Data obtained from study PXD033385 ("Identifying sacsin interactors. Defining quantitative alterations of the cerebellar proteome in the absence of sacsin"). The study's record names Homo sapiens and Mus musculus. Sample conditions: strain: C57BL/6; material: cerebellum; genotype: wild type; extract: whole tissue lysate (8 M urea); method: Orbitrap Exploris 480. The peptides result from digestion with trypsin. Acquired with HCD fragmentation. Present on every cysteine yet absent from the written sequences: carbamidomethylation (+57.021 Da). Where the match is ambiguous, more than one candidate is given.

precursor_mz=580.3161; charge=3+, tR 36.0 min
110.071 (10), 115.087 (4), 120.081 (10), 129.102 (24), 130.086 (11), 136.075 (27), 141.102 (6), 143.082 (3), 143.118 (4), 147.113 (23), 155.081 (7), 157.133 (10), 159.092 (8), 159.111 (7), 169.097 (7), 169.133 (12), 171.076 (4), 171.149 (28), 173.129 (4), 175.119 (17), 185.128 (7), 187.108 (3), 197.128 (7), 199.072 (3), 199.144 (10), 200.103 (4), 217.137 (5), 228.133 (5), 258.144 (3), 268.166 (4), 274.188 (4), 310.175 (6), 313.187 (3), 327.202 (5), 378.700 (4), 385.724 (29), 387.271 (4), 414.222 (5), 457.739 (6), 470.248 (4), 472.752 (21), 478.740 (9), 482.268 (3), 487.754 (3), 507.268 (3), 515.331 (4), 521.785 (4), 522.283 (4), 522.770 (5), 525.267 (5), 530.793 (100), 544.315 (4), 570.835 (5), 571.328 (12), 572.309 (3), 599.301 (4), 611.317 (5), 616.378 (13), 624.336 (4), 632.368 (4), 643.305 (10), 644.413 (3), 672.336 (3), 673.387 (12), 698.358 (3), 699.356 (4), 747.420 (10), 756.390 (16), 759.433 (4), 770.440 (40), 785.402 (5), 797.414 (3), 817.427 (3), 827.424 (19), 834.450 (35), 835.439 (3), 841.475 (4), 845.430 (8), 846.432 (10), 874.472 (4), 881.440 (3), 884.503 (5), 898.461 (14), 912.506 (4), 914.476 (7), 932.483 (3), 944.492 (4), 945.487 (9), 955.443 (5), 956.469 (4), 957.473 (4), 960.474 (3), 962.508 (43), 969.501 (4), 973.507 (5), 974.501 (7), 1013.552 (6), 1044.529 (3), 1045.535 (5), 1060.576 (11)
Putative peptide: KVDNADLAAAPGLEQVK
Probability: 0.99
Next best: none
Mods: none
Molecular formula: C75H127N21O26
Monoisotopic mass: 1737.9261 Da
Precursor mass error: +0.2 ppm
Residues the ladder does not order: K1-D6, G12-V16
Fragment ions: y1-H2O+ at 129.102, y1-NH3+ at 130.086, y1+ at 147.113, int PGL at 268.166, int LAAA at 327.202, b7++ at 378.700, y7++ at 385.724, b8++ at 414.222, b11-NH3++ at 525.267, int PGLEQV at 624.336, b6+ at 643.305, y6+ at 673.387, b7+ at 756.390, y7+ at 770.440, y16-NH3++ at 797.414, b8+ at 827.424, y8+ at 841.475, b9-NH3+ at 881.440, b9+ at 898.461, y9+ at 912.506, b10+ at 969.501
Likely also present: VPGFDRVLEK (2+, m/z 580.33): b2+ at 197.128, y5+ at 644.413, y6+ at 759.433, b8+ at 884.503, y9+ at 1060.576